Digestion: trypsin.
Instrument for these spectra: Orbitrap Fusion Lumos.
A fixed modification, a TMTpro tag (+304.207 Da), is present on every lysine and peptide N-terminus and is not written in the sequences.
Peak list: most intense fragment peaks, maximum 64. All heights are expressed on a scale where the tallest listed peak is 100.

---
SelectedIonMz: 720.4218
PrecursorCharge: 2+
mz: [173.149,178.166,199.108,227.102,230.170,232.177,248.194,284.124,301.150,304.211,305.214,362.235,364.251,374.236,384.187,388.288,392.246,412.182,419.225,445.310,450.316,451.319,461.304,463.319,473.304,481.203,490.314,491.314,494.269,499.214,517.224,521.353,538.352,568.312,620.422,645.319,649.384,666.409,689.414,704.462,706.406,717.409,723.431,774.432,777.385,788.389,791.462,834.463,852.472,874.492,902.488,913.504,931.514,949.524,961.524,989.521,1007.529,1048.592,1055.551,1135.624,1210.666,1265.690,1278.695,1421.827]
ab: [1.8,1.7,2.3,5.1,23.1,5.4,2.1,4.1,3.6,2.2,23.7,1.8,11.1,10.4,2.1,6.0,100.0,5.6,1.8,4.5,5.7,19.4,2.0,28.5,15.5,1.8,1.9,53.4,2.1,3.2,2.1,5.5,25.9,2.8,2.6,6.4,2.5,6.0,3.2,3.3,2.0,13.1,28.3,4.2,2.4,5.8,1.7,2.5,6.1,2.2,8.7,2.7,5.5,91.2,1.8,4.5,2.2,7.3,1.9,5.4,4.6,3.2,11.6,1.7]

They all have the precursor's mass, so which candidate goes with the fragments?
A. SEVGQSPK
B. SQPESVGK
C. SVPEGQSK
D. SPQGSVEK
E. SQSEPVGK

C = SVPEGQSK. Matched b and y ions stand at 4 for A, 4 for B, 13 for C, 4 for D and 5 for E.

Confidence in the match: 99%
Fragment matches: internal-PE-CO 199.11; internal-PE 227.10; internal-PEG 284.12; whole tag 305.21; a1 364.25; b1 392.25; internal-PEGQ 412.18; y1 451.32; a2 463.32; b2-H2O 473.30; b2 491.31; internal-PEGQS 499.21; y2 538.35; y3-NH3 649.38; y3 666.41; a4 689.41; y4-NH3 706.41; b4 717.41; y4 723.43; b5 774.43; y5-H2O 834.46; y5 852.47; a6 874.49; b6 902.49; y6-H2O 931.51; y6 949.52; a7 961.52; b7 989.52; y7 1048.59